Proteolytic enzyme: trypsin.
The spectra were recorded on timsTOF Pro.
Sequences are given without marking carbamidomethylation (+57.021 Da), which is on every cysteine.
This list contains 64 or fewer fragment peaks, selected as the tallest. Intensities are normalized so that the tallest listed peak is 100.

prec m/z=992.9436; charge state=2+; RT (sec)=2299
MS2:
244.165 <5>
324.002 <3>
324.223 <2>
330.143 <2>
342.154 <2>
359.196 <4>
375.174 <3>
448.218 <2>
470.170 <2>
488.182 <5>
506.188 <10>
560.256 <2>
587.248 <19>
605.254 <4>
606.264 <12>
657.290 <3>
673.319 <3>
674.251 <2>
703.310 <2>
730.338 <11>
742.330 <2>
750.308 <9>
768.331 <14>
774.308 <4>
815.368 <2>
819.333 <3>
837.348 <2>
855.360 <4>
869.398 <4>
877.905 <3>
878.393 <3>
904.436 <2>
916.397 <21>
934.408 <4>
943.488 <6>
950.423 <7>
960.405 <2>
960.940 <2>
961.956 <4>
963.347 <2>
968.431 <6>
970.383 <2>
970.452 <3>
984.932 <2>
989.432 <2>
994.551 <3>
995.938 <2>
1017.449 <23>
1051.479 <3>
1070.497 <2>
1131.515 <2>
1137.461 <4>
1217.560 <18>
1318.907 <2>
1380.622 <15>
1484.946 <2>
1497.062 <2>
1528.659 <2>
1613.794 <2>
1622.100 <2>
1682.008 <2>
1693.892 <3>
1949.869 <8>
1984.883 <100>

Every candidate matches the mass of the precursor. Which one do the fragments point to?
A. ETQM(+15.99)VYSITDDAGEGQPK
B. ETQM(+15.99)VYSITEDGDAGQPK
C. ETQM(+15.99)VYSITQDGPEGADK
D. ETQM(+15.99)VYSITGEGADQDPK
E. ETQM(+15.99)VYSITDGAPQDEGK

D, namely ETQM(+15.99)VYSITGEGADQDPK. Matched b and y fragment ions: 11 for A, 11 for B, 11 for C, 14 for D and 11 for E.

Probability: 99%
Matched peaks:
244.165,y(2)
359.196,y(3)
673.319,y(6)
730.338,y(7)
916.397,y(9)
1017.449,y(10)
1217.560,y(12)
1380.622,y(13)
877.905,y(16)++
506.188,b(4)
605.254,b(5)
768.331,b(6)
855.360,b(7)
968.431,b(8)
869.398,y(16)-NH3++
488.182,b(4)-H2O
587.248,b(5)-H2O
750.308,b(6)-H2O
837.348,b(7)-H2O
904.436,b(8)-CH4SO
950.423,b(8)-H2O
1051.479,b(9)-H2O
960.940,p-CH4SO++
1984.883,p